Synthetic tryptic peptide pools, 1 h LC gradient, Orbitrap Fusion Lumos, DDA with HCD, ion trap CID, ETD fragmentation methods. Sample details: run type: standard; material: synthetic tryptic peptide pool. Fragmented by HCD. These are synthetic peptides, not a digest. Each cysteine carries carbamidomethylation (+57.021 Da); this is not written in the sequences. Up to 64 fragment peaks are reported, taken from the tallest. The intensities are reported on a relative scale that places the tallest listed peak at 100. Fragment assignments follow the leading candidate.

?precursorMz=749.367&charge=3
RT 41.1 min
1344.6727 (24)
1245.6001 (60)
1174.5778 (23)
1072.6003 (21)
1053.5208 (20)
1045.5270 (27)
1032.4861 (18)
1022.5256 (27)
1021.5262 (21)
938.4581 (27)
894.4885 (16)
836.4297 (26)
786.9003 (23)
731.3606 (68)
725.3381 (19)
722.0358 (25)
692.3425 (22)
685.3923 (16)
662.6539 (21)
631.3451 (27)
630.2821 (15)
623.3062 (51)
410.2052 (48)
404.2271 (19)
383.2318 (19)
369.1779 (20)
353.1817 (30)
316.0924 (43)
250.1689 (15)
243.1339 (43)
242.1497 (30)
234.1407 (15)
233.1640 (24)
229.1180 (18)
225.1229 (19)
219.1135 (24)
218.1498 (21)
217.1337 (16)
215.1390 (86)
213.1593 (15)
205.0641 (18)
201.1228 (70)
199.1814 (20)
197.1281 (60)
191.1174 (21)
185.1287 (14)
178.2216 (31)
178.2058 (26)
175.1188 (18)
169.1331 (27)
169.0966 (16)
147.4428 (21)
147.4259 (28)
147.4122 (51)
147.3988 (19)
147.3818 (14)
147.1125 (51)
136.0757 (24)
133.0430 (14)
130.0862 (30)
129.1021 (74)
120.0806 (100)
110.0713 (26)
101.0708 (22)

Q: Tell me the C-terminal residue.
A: Lysine, symbol K.

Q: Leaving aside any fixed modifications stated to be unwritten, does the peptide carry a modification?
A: Yes. Present: oxidation on M5.

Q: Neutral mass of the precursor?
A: Result 2245.079 Da; calc: (m/z − 1.00728) × 3.

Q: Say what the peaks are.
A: 147.1125 y1 +K; 218.1498 y2 +A; 404.2271 y3 +W; 1045.5270 y8; 1174.5778 y9 +E; 1245.6001 y10 +A; 623.3062 y10^2; 1344.6727 y11 +V; 786.9003 y13^2 +EV; 836.4297 y14^2 +V; 938.4581 y16^2 +GM[Oxidation]; 243.1339 b2 +EL; 129.1021 y1-18; 130.0862 y1-17; 201.1228 y2-17; 225.1229 b2-18; 353.1817 b3-18; 410.2052 b4-18; 215.1390 a2; 101.0708 imm. Q; 110.0713 imm. H; 136.0757 imm. Y

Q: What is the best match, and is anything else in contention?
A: ELQGM[Oxidation]VEVVAENYHNIWAK
Match confidence: 99%